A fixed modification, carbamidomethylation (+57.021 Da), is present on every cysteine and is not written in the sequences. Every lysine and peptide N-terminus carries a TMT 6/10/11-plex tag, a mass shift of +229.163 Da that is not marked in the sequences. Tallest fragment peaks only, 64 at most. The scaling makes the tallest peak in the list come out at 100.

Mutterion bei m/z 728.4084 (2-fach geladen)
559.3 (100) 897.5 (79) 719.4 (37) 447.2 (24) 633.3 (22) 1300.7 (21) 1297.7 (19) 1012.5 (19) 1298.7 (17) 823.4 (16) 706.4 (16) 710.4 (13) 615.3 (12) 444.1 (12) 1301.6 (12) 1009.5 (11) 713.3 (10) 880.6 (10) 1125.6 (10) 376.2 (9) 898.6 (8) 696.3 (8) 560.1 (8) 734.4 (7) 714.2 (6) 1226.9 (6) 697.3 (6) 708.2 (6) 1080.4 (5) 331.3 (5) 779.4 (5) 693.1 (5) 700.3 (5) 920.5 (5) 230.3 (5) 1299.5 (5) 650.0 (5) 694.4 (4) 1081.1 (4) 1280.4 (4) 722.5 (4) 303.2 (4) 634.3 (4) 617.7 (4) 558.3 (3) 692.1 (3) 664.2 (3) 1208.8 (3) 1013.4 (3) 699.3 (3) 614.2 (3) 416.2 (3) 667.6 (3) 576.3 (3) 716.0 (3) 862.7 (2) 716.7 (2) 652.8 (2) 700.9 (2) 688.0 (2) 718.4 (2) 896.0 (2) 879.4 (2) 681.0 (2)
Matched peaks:
mz,ion
376.2,y(1)
447.2,y(2)
576.3,y(3)
633.3,y(4)
734.4,y(5)
897.5,y(6)
1012.5,y(7)
1125.6,y(8)
331.3,b(1)
444.1,b(2)
559.3,b(3)
823.4,b(5)
1009.5,b(7)
1080.4,b(8)
558.3,y(3)-H2O
615.3,y(4)-H2O
879.4,y(6)-H2O
303.2,a(1)
416.2,a(2)
694.4,a(4)
719.4,precursor-H2O^2
560.1,b(3)+i
634.3,y(4)+i
898.6,y(6)+i
1013.4,y(7)+i
Best hit: TLDYTGEAK 0.99
Molecular formula: C59[13C]8H108N12[15N]2O21
Precursor error: -0.0 ppm
Matched intensity: 63%
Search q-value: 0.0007
Protein: Syntaxin-11 (Stx11, Q9D3G5)
Protein positions: 252-260
Protein's organism: Mus musculus
Neutral mass: 1454.802 Da

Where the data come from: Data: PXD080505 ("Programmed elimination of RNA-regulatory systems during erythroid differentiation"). Species listed for the study: Homo sapiens and Mus musculus. Conditions of this sample: material: sorted blood reticulocytes; method: TMT multiplexed, SPS-MS3 with FAIMS; fraction: BPRP fraction 02. Cleavage enzyme: trypsin. Frag. method: CID. Low-resolution MS/MS; allow 0.5 m/z on fragment masses.